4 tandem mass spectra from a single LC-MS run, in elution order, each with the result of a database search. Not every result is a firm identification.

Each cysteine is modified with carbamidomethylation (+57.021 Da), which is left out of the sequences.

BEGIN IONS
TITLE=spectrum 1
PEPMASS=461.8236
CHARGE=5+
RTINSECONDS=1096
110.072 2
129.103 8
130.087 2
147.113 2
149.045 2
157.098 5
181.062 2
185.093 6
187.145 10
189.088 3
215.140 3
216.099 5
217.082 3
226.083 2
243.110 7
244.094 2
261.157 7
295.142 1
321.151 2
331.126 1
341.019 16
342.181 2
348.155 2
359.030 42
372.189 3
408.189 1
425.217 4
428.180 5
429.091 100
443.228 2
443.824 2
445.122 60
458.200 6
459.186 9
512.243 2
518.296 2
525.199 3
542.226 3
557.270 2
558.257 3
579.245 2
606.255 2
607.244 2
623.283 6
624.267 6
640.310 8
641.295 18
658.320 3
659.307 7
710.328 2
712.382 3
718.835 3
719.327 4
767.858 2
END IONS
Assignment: SQN[+0.9840]QVTIPSQDQEHGHKENK
Match confidence: weak
Other possibilities: SQ[+0.9840]NQVTIPSQDQEHGHKENK [very weak]; SQNQVTIPSQ[+0.9840]DQEHGHKENK [very weak]; SQNQVTIPSQDQ[+0.9840]EHGHKENK [very weak]
Protein: Semenogelin-2 (SEMG2, Q02383) | Neutral mass: 2304.082 Da
Explained peaks (first sequence): 147.11 y1; 261.16 y2; 518.30 y4; 712.38 y6; 425.22 y7²⁺; 718.84 y12²⁺; 216.10 b2; 331.13 b3; 459.19 b4; 558.26 b5; 659.31 b6; 129.10 y1-H2O; 130.09 y1-NH3; 372.19 y3-H2O; 710.33 y12-NH3²⁺; 641.30 b6-H2O; 110.07 imm(H)

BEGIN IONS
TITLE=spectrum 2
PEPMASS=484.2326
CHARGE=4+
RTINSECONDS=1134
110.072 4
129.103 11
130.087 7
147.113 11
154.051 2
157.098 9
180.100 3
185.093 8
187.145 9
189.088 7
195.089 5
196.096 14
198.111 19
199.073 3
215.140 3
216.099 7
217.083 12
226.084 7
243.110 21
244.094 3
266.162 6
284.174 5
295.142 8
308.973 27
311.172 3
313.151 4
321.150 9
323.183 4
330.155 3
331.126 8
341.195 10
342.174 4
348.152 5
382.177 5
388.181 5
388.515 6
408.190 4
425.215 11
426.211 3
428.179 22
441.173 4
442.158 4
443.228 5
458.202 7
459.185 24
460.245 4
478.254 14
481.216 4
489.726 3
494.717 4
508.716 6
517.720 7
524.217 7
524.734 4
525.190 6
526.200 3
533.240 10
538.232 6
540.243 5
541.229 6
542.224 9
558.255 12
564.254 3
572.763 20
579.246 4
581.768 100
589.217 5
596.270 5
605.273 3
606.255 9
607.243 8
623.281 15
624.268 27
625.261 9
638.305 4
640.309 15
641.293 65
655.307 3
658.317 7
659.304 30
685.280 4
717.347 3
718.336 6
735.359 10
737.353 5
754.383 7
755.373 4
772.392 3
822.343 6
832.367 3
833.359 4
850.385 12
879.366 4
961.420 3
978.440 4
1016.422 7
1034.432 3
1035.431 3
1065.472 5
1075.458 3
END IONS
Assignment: SQ[+0.9840]NQVTIPSQDQEHGHK
Match confidence: moderate
Other possibilities: SQN[+0.9840]QVTIPSQDQEHGHK [very weak]
Protein: Semenogelin-2 (SEMG2, Q02383) | Neutral mass: 1932.901 Da
Explained peaks (first sequence): 147.11 y1; 284.17 y2; 341.20 y3; 478.25 y4; 735.36 y6; 850.39 y7; 978.44 y8; 489.73 y8²⁺; 1065.47 y9; 533.24 y9²⁺; 581.77 y10²⁺; 388.18 y10³⁺; 638.31 y11²⁺; 217.08 b2; 331.13 b3; 459.19 b4; 558.26 b5; 659.30 b6; 772.39 b7; 129.10 y1-H2O; 130.09 y1-NH3; 266.16 y2-H2O; 323.18 y3-H2O; 460.25 y4-H2O; 717.35 y6-H2O; 718.34 y6-NH3; 832.37 y7-H2O; 833.36 y7-NH3; 961.42 y8-NH3; 481.22 y8-NH3²⁺; 524.73 y9-NH3²⁺; 572.76 y10-H2O²⁺; 199.07 b2-H2O; 441.17 b4-H2O; 442.16 b4-NH3; 540.24 b5-H2O; 541.23 b5-NH3; 641.29 b6-H2O; 754.38 b7-H2O; 189.09 a2; 157.10 int(PS-CO); 185.09 int(PS); 187.15 int(TI-CO); 195.09 int(HG); 215.14 int(TI); 216.10 int(SQ); 243.11 int(NQ); 244.09 int(Q[+0.9840]N); 295.14 int(PSQ-H2O); 313.15 int(PSQ); 428.18 int(PSQD); 443.23 int(NQVT); 685.28 int(PSQDQE); 110.07 imm(H); 388.52 y10³⁺ isotope

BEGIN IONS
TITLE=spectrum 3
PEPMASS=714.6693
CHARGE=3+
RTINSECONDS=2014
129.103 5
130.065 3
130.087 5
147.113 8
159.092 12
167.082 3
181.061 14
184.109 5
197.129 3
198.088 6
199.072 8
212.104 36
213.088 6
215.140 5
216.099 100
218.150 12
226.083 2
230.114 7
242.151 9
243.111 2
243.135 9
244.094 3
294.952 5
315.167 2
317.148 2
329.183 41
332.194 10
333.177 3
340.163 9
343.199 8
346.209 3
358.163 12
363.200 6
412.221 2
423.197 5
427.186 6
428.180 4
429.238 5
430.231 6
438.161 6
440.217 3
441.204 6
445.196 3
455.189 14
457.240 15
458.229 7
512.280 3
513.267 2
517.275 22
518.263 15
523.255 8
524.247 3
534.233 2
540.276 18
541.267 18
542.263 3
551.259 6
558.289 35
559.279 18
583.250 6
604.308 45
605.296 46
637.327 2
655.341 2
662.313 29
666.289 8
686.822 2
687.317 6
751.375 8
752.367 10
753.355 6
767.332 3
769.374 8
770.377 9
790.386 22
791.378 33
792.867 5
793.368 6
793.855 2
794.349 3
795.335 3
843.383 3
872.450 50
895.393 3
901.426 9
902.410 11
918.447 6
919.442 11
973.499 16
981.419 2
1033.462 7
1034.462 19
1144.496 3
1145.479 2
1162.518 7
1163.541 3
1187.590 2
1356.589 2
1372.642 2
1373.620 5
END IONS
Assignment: SQIQTPNPNQDQ[+0.9840]WSGQNAK
Match confidence: weak
Other possibilities: SQIQTPNPNQ[+0.9840]DQWSGQNAK [very weak]; SQIQTPNPNQDQWSGQ[+0.9840]NAK [very weak]
Protein: Semenogelin-2 (SEMG2, Q02383) | Neutral mass: 2140.986 Da
Explained peaks (first sequence): 147.11 y1; 218.15 y2; 332.19 y3; 517.28 y5; 604.31 y6; 790.39 y7; 919.44 y8; 1034.46 y9; 1162.52 y10; 1373.62 y12; 687.32 y12²⁺; 792.87 y14²⁺; 843.38 y15²⁺; 216.10 b2; 329.18 b3; 457.24 b4; 558.29 b5; 655.34 b6; 129.10 y1-H2O; 130.09 y1-NH3; 315.17 y3-NH3; 901.43 y8-H2O; 902.41 y8-NH3; 1144.50 y10-H2O; 1145.48 y10-NH3; 1356.59 y12-NH3; 198.09 b2-H2O; 199.07 b2-NH3; 440.22 b4-NH3; 540.28 b5-H2O; 541.27 b5-NH3; 637.33 b6-H2O; 751.38 b7-H2O; 752.37 b7-NH3; 184.11 int(PN-CO); 212.10 int(PN); 230.11 int(QT); 242.15 int(QI); 243.11 int(NQ); 244.09 int(QD); 340.16 int(PNQ); 343.20 int(IQT); 423.20 int(PNPN); 455.19 int(PNQD); 551.26 int(PNPNQ); 666.29 int(PNPNQD); 159.09 imm(W); 793.37 y14²⁺ isotope

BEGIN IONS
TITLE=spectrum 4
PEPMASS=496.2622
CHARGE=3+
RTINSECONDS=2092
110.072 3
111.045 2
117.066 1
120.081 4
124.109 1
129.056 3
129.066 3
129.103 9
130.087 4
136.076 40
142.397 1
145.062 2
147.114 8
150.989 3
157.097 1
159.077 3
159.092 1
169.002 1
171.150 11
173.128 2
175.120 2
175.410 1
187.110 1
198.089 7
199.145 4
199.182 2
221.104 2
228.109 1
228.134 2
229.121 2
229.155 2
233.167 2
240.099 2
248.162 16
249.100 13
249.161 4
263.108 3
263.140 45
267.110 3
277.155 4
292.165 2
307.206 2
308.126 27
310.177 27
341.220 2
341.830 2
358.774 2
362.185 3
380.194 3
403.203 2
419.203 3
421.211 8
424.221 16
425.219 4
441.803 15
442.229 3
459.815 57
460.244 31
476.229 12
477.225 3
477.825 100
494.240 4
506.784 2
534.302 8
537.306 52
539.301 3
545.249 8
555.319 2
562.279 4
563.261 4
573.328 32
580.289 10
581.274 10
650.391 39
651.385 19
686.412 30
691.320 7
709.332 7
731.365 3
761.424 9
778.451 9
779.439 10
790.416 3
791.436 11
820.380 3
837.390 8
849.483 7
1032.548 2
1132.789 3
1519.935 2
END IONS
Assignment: Q[+0.9840]HLGGSQQLLNYK
Match confidence: very strong
Modifications: deamidation on Q1 | Precursor mass error: +4.8 ppm | Cleavages seen: 10 of 12 | Protein: Semenogelin-2 (SEMG2, Q02383) | Neutral mass: 1485.765 Da | Residues the ladder does not order: Q1-H2
Explained peaks: 147.11 y1; 310.18 y2; 424.22 y3; 537.31 y4; 650.39 y5; 778.45 y6; 267.11 b2; 380.19 b3; 494.24 b5; 581.27 b6; 709.33 b7; 837.39 b8; 419.20 b8²⁺; 129.10 y1-H2O; 130.09 y1-NH3; 292.17 y2-H2O; 761.42 y6-NH3; 1032.55 y9-H2O; 249.10 b2-H2O; 362.19 b3-H2O; 476.23 b5-H2O; 563.26 b6-H2O; 691.32 b7-H2O; 228.13 int(LGG); 341.22 int(LLN); 110.07 imm(H); 136.08 imm(Y)

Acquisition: The sample under study is from Homo sapiens. The enzyme used for digestion was trypsin. Fragmentation: HCD.